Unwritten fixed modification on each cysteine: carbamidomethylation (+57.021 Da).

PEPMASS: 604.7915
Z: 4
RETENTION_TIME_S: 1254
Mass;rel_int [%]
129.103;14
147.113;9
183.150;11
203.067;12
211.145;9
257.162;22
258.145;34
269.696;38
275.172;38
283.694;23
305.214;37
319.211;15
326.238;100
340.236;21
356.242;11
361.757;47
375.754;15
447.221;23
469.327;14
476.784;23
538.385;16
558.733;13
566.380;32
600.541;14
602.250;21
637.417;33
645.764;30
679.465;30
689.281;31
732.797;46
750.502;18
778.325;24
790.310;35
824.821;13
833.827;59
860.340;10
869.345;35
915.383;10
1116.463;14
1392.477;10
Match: RKAPLLASDSSSSGGSHSEDGDQK (near certain, 99%)
Modifications: none | Elemental formula: C96H158N32O41 | Precursor mass error: +4.4 ppm | Bonds covered: 15 of 23 | Neutral mass: 2415.137 Da | Order taken from the database: R1-A3, P4-L5, G14-S16, S18-D20, G21-D22
Matched peaks:
  833.827 y17²⁺
  732.797 y15²⁺
  275.172 y2
  869.345 y18²⁺
  790.310 y16²⁺
  258.145 y2-NH3
  566.380 b5
  689.281 y14²⁺
  679.465 b6
  645.764 y13²⁺
  778.325 y7
  283.694 b5²⁺
  447.221 y4
  476.784 b9²⁺
  257.162 y2-H2O
  340.236 b6²⁺
  602.250 y12²⁺
  750.502 b7
  538.385 a5
  375.754 b7²⁺
  1116.463 y11
  129.103 y1-H2O
  824.821 y17-H2O²⁺
  558.733 y11²⁺
  203.067 internal SD
  183.150 internal PL-CO
  356.242 b3
  915.383 y8
  860.340 y18-H2O²⁺
  147.113 y1
  211.145 internal PL

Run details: Sample origin: Homo sapiens. Dissociation method: HCD.